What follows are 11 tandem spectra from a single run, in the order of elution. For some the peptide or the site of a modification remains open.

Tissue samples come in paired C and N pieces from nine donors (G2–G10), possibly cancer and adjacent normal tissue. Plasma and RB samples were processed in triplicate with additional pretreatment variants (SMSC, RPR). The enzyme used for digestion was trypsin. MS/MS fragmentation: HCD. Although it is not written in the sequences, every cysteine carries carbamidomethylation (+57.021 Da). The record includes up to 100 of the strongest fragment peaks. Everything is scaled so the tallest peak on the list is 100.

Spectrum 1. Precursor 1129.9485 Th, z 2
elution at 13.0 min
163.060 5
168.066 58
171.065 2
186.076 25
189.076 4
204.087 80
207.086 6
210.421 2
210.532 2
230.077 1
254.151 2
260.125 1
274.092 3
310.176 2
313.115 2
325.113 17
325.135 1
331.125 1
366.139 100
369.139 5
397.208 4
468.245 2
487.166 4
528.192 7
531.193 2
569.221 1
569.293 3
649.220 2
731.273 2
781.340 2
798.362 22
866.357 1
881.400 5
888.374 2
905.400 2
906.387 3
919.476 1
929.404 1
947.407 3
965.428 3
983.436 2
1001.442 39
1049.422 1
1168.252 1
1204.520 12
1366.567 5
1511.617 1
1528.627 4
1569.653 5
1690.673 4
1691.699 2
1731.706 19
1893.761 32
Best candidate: N(HexNAc4Hex4)DTASYK
Confidence in the match: 0.90
Chemical formula: C89H143N13O54
Intensity explained: 72%
Backbone bonds with an ion: 4 of 6
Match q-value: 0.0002
Measured neutral mass: 2257.882 Da
Stretches of unproven order: N1-D2, Y6-K7
What each peak is: [(310.176, "y2"), (397.208, "y3"), (468.245, "y4"), (569.293, "y5"), (230.077, "b2"), (331.125, "b3"), (313.115, "b3-H2O"), (168.066, "HexNAc-2H2O"), (186.076, "HexNAc-H2O"), (204.087, "HexNAc"), (366.139, "HexHexNAc"), (528.192, "Hex2HexNAc"), (798.362, "Y0"), (1001.442, "Y1"), (1204.520, "Y2"), (1366.567, "Y3"), (1528.627, "Y4"), (1690.673, "Y5"), (260.125, "int. TAS")]

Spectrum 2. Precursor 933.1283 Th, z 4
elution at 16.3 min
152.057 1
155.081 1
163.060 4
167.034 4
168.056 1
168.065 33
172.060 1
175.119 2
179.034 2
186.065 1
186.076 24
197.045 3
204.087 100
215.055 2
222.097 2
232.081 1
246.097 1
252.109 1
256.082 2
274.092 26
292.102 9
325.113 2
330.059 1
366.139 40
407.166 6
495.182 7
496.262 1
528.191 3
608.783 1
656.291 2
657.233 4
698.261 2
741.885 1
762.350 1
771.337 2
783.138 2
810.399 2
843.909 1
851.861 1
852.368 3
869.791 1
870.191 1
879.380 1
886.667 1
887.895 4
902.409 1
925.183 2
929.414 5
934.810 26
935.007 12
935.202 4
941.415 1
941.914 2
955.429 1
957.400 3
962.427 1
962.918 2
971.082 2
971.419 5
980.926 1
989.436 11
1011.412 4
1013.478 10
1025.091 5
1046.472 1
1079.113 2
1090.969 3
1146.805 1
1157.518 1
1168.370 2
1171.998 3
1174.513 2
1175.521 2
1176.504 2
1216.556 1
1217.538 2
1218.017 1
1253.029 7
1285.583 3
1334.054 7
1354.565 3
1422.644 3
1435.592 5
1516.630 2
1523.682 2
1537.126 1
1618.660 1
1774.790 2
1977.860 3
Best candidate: N(HexNAc5Hex4NeuAc1)HTHGACLVECPSHR
Confidence in the match: 0.90
Chemical formula: C146H233N33O76S2
Intensity explained: 62%
Backbone bonds with an ion: 7 of 14
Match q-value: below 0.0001
Measured neutral mass: 3728.484 Da
Stretches of unproven order: N1-H2, G5-A6, C7-E10, P12-H14
What each peak is: [(175.119, "y1"), (496.262, "y4"), (656.291, "y5"), (1157.518, "y9"), (1285.583, "y11"), (1422.644, "y12"), (1523.682, "y13"), (762.350, "y13(2+)"), (252.109, "b2"), (168.065, "HexNAc-2H2O"), (186.076, "HexNAc-H2O"), (204.087, "HexNAc"), (274.092, "NeuAc-H2O"), (292.102, "NeuAc"), (366.139, "HexHexNAc"), (528.191, "Hex2HexNAc"), (657.233, "HexHexNAcNeuAc"), (887.895, "Y0(2+)"), (989.436, "Y1(2+)"), (1090.969, "Y2(2+)"), (1171.998, "Y3(2+)"), (1253.029, "Y4(2+)"), (1334.054, "Y5(2+)"), (1774.790, "Y0"), (1977.860, "Y1")]

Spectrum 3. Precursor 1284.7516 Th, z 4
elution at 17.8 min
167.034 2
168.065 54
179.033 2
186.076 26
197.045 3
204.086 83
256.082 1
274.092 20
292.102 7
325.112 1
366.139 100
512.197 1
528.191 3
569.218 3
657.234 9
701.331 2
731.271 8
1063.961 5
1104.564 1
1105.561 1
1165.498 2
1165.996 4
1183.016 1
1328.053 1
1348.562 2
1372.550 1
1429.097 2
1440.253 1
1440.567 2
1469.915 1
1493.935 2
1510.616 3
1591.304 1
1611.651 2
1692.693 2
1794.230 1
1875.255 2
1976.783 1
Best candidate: no peptide assigned
Measured neutral mass: 5134.977 Da

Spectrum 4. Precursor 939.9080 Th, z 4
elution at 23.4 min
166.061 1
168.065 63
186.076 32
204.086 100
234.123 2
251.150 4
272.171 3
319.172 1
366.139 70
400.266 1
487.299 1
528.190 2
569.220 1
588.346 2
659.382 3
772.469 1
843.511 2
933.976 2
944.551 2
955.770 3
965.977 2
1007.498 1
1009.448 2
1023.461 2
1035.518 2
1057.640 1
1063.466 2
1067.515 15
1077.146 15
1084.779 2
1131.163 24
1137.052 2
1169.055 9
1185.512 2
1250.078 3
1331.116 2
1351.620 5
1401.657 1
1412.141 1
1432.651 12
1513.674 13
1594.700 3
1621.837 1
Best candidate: IHM(ox)DCSN(HexNAc5Hex5)LTALATSKPR
Confidence in the match: 0.90
Chemical formula: C149H250N30O77S2
Intensity explained: 79%
Backbone bonds with an ion: 10 of 16
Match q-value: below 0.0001
Measured neutral mass: 3755.603 Da
Stretches of unproven order: I1-H2, M3-N7, P16-R17
What each peak is: [(272.171, "y2"), (400.266, "y3"), (487.299, "y4"), (588.346, "y5"), (659.382, "y6"), (772.469, "y7"), (843.511, "y8"), (944.551, "y9"), (1057.640, "y10"), (251.150, "b2"), (1513.674, "b14-H2O"), (168.065, "HexNAc-2H2O"), (186.076, "HexNAc-H2O"), (204.086, "HexNAc"), (366.139, "HexHexNAc"), (528.190, "Hex2HexNAc"), (965.977, "Y0(2+)"), (1067.515, "Y1(2+)"), (1169.055, "Y2(2+)"), (1250.078, "Y3(2+)"), (1331.116, "Y4(2+)"), (1412.141, "Y5(2+)")]

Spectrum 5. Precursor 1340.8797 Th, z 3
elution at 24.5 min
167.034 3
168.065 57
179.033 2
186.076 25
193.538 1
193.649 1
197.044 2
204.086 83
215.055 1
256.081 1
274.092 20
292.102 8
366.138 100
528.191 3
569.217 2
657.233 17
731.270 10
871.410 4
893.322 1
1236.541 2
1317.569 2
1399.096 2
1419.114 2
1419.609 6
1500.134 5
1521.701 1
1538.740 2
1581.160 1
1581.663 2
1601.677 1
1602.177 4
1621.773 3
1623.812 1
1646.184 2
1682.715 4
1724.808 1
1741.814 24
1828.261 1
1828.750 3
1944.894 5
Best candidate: not identified
Measured neutral mass: 4019.617 Da

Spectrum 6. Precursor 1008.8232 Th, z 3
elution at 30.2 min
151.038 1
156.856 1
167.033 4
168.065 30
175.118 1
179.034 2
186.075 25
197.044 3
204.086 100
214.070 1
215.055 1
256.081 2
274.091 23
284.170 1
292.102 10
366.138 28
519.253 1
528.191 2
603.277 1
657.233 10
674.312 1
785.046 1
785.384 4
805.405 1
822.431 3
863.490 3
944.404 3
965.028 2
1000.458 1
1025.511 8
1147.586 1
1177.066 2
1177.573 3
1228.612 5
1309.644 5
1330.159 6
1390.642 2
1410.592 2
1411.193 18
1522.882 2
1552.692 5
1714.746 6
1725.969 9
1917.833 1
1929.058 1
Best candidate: not identified
Measured neutral mass: 3023.448 Da

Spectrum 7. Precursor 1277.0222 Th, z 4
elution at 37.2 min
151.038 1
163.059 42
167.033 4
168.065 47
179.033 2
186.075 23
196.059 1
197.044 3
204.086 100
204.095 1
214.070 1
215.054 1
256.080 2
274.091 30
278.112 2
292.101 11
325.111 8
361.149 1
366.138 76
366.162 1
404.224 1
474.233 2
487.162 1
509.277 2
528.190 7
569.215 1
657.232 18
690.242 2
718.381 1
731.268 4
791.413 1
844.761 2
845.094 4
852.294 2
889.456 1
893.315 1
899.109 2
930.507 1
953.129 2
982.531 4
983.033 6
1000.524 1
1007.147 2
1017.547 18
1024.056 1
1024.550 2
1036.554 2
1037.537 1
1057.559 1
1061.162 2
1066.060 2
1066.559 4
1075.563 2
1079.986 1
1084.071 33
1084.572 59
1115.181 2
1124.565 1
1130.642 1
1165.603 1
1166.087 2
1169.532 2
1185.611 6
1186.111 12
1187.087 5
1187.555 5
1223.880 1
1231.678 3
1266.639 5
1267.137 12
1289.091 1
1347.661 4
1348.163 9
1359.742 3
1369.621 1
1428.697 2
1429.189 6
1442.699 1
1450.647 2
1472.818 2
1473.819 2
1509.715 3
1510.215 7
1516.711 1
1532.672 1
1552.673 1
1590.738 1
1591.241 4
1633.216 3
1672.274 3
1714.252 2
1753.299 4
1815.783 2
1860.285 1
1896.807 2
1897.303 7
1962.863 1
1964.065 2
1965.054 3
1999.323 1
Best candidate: ITPNNN(HexNAc6Hex7NeuAc2)GTYACFVSNLATGR
Confidence in the match: 0.90
Chemical formula: C204H326N36O112S
Intensity explained: 46%
Backbone bonds with an ion: 4 of 19
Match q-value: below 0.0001
Measured neutral mass: 5104.060 Da
Stretches of unproven order: I1-N6, G7-A10, C11-V13, S14-L16, A17-R20
What each peak is: [(404.224, "y4"), (718.381, "y7"), (1124.565, "y10"), (1516.711, "y14"), (1442.699, "y13-NH3"), (168.065, "HexNAc-2H2O"), (186.075, "HexNAc-H2O"), (204.086, "HexNAc"), (274.091, "NeuAc-H2O"), (292.101, "NeuAc"), (366.138, "HexHexNAc"), (528.190, "Hex2HexNAc"), (657.232, "HexHexNAcNeuAc"), (1369.621, "Y3(2+)"), (1450.647, "Y4(2+)")]

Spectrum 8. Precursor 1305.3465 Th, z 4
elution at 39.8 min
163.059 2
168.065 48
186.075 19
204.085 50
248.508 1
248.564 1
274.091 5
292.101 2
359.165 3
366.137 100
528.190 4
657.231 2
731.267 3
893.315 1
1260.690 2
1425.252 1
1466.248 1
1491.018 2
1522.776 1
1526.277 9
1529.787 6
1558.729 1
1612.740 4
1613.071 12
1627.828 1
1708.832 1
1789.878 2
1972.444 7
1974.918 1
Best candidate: none found
Measured neutral mass: 5217.357 Da

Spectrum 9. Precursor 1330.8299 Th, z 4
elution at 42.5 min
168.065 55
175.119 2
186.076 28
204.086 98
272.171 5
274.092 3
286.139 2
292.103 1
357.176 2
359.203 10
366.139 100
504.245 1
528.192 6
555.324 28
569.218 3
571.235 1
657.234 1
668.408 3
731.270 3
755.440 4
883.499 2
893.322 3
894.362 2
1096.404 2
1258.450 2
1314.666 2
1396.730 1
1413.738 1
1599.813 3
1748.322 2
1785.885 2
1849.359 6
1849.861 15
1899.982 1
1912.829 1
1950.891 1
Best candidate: DAVAFTCEPETQDATYLWWVNNQSLPVSPR, glycosylated (about 1826 Da of glycan, composition uncertain)
Confidence in the match: 0.90
Measured neutral mass: 5319.290 Da
What each peak is: [(175.119, "y1"), (272.171, "y2"), (359.203, "y3"), (555.324, "y5"), (668.408, "y6"), (755.440, "y7"), (883.499, "y8"), (1396.730, "y12"), (286.139, "b3"), (357.176, "b4"), (504.245, "b5"), (894.362, "b8"), (1912.829, "b17"), (168.065, "HexNAc-2H2O"), (186.076, "HexNAc-H2O"), (204.086, "HexNAc"), (366.139, "HexHexNAc"), (528.192, "Hex2HexNAc"), (1849.359, "Y1(2+)"), (1950.891, "Y2(2+)"), (571.235, "int. PETQD"), (1849.861, "Y1(2+) 13C")]

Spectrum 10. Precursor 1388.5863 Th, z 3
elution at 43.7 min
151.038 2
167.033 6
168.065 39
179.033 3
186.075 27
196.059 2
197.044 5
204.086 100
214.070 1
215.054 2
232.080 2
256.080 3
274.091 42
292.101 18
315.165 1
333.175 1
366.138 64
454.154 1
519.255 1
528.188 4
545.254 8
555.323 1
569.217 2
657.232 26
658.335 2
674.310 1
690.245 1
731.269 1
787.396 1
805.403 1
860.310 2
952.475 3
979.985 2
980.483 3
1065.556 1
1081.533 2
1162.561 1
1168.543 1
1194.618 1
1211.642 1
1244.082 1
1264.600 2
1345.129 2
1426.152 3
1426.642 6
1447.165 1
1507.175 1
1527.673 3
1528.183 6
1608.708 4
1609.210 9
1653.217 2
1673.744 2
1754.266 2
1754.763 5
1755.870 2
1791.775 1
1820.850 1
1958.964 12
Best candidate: YLGN(HexNAc5Hex5NeuAc2)ATAIFFLPDEGK
Confidence in the match: 0.90
Chemical formula: C175H271N25O90
Intensity explained: 81%
Backbone bonds with an ion: 7 of 15
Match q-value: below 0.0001
Measured neutral mass: 4162.737 Da
Stretches of unproven order: Y1-A5, T6-A7, P12-D13, E14-K16
What each peak is: [(333.175, "y3"), (545.254, "y5"), (658.335, "y6"), (805.403, "y7"), (952.475, "y8"), (1065.556, "y9"), (519.255, "b5"), (1211.642, "b11"), (315.165, "y3-H2O"), (674.310, "b7-NH3"), (787.396, "b8-NH3"), (1081.533, "b10-NH3"), (1194.618, "b11-NH3"), (168.065, "HexNAc-2H2O"), (186.075, "HexNAc-H2O"), (204.086, "HexNAc"), (274.091, "NeuAc-H2O"), (292.101, "NeuAc"), (366.138, "HexHexNAc"), (528.188, "Hex2HexNAc"), (657.232, "HexHexNAcNeuAc"), (979.985, "Y1(2+)"), (1162.561, "Y3(2+)"), (1755.870, "Y0"), (1958.964, "Y1"), (980.483, "Y1(2+) 13C")]

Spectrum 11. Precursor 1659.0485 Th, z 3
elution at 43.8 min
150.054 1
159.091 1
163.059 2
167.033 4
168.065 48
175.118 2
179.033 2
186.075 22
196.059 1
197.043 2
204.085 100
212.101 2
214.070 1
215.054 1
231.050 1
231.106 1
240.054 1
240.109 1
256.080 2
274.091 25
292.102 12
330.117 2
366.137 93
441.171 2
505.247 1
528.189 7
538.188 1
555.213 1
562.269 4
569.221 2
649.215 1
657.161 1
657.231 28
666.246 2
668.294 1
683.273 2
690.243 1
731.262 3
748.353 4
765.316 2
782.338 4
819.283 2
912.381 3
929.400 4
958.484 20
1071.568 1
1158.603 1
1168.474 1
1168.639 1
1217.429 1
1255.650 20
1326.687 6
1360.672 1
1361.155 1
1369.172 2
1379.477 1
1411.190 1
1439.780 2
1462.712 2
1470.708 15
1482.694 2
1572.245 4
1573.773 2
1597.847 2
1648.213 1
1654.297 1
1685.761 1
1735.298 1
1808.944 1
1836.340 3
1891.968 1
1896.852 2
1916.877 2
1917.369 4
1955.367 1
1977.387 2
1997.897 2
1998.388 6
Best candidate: NPNNDQVFPN(HexNAc4Hex7NeuAc1)GTLAPSIPIWGGSWR
Confidence in the match: 0.90
Chemical formula: C209H320N40O99
Intensity explained: 86%
Backbone bonds with an ion: 16 of 24
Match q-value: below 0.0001
Measured neutral mass: 4974.124 Da
Stretches of unproven order: N1-P2, N3-D5, P9-N10, G11-T12, P18-I19, G22-W24
What each peak is: [(175.118, "y1"), (505.247, "y4"), (562.269, "y5"), (748.353, "y6"), (958.484, "y8"), (1071.568, "y9"), (1158.603, "y10"), (1255.650, "y11"), (1326.687, "y12"), (1439.780, "y13"), (1597.847, "y15"), (1808.944, "y17"), (212.101, "b2"), (555.213, "b5"), (683.273, "b6"), (782.338, "b7"), (929.400, "b8"), (1482.694, "b14"), (538.188, "b5-NH3"), (666.246, "b6-NH3"), (765.316, "b7-NH3"), (912.381, "b8-NH3"), (168.065, "HexNAc-2H2O"), (186.075, "HexNAc-H2O"), (204.085, "HexNAc"), (274.091, "NeuAc-H2O"), (292.102, "NeuAc"), (366.137, "HexHexNAc"), (528.189, "Hex2HexNAc"), (657.231, "HexHexNAcNeuAc"), (1369.172, "Y0(2+)"), (1470.708, "Y1(2+)"), (1572.245, "Y2(2+)"), (441.171, "int. PNND"), (668.294, "int. PNNDQV"), (159.091, "imm(W)")]